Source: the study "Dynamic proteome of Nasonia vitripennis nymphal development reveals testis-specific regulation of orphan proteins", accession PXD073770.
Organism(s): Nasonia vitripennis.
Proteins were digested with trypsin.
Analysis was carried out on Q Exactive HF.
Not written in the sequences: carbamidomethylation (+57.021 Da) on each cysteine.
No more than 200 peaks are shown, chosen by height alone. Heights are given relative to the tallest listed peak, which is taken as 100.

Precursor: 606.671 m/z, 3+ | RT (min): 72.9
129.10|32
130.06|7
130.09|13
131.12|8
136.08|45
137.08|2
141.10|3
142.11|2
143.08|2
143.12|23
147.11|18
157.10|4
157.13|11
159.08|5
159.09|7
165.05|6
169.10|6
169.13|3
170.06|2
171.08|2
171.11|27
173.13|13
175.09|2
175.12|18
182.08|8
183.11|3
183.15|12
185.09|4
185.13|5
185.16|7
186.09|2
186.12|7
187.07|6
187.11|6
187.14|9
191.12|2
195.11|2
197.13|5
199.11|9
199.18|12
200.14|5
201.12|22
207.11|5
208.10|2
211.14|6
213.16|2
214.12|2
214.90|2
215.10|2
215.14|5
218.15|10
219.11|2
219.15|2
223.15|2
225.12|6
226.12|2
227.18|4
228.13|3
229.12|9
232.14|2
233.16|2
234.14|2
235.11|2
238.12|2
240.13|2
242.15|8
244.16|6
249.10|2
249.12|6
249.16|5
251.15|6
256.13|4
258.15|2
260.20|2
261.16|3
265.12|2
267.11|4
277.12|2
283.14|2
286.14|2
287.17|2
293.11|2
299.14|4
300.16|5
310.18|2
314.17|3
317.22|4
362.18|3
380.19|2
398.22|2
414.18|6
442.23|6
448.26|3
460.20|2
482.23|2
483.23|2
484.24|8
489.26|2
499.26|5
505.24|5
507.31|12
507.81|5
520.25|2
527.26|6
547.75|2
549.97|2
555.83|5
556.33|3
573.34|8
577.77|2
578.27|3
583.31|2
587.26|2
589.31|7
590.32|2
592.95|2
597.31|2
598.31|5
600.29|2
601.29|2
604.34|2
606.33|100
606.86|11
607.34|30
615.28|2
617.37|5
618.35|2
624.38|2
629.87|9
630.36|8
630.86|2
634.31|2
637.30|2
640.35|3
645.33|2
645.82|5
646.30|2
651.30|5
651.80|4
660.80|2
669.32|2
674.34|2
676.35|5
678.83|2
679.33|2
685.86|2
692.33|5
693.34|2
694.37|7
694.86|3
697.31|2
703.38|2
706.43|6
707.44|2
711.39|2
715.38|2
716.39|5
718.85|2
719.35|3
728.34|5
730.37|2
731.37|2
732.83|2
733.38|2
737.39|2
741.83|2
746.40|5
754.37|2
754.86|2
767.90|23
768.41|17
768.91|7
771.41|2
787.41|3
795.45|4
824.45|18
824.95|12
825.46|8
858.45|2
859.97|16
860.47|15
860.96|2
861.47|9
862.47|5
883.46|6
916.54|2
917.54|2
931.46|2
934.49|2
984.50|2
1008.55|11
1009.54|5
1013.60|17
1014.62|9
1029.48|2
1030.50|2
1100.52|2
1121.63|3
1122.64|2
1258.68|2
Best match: VAIFEHLFKEGVMVAK
Assignment confidence: 99%
Modifications: none | Formula: C86H136N20O21S | Intensity explained: 28% | Backbone bonds with an ion: 11 of 15 | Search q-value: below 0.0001 | Protein match: Plectin/eS10 N-terminal domain-containing protein (100117021, A0A7M7LIT0) | Location: 9-24 | Measured neutral mass: 1816.991 Da | Order taken from the database: E5-H6, F8-K9, G11-M13
Peak annotations: [(129.10, "y1-H2O"), (171.11, "b2"), (143.12, "a2"), (767.90, "y13++"), (201.12, "y2-NH3"), (824.45, "y14++"), (147.11, "y1"), (768.41, "y13++ iso1"), (859.97, "y15++"), (860.47, "y15++ iso1"), (130.09, "y1-NH3"), (824.95, "y14++ iso1"), (1008.55, "y9"), (218.15, "y2"), (825.46, "y14++ iso2"), (694.37, "y12++"), (768.91, "y13++ iso2"), (414.18, "internal FEH"), (527.26, "internal IFEH"), (200.14, "y2-H2O"), (317.22, "y3"), (1121.63, "y10"), (694.86, "y12++ iso1"), (362.18, "internal EHL-H2O"), (604.34, "y6"), (733.38, "y7"), (1122.64, "y10 iso1"), (398.22, "internal HLF"), (380.19, "internal EHL"), (715.38, "y7-H2O"), (549.97, "y14+++"), (286.14, "internal EGV"), (685.86, "y12-NH3++")]